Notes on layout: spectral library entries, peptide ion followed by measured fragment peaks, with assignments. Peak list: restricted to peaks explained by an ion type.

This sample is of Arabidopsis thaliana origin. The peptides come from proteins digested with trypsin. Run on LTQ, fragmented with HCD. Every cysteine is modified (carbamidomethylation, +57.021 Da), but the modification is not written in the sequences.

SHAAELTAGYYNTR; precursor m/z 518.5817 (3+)
102.055 / 133 = imm. E,
110.071 / 160 = imm. H,
136.075 / 999 = imm. Y,
175.118 / 227 = y1+,
225.097 / 143 = b2+,
390.208 / 174 = y3+,
496.212 / 242 = b5+,
553.271 / 369 = y4+,
692.334 / 148 = b7-H2O+,
773.354 / 385 = y6+,
844.389 / 137 = y7+
Posterior probability: 99%